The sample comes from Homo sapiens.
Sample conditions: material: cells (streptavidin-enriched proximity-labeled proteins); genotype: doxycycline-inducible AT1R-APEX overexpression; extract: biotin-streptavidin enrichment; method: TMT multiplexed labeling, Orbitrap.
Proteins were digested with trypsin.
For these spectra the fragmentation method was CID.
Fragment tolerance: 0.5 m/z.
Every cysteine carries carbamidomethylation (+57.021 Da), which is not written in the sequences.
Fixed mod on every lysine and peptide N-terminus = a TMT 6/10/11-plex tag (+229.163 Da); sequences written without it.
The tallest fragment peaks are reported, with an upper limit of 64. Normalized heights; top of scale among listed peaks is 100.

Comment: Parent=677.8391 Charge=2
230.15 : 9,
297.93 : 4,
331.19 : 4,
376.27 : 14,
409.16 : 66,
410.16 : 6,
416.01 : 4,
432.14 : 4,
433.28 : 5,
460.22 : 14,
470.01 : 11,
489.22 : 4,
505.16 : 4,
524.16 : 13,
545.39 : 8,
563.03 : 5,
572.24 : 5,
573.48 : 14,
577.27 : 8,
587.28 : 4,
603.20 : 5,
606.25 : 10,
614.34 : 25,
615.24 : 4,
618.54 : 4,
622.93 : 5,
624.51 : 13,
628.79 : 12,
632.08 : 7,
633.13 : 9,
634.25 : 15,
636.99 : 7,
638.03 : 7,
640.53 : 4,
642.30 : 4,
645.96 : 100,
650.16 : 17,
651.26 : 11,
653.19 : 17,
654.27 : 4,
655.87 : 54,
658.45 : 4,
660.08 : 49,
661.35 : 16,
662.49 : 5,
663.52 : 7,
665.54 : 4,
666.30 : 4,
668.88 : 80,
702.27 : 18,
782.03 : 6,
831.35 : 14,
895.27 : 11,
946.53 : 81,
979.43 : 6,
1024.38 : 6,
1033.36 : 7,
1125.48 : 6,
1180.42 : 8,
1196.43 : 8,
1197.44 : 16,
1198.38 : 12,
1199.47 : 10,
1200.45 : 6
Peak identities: 331.19 -> b(1); 409.16 -> y(3); 410.16 -> y(3) M+1; 432.14 -> a(2); 460.22 -> b(2); 524.16 -> y(4); 545.39 -> a(3); 653.19 -> y(5); 654.27 -> y(5) M+1; 668.88 -> p-H2O 2+; 702.27 -> b(4); 831.35 -> b(5); 895.27 -> y(7); 946.53 -> b(6); 1024.38 -> y(8); 1033.36 -> b(7); 1180.42 -> b(8)
Peptide matches:
* TEIEEDSFR (prob. 99%)
PTMs: only the fixed ones; Chemical formula: C55[13C]4H92N13[15N]O22; Precursor mass error: +1.6 ppm; Explained intensity: 39%; From protein: Tumor necrosis factor receptor superfamily member 11A (TNFRSF11A, Q9Y6Q6)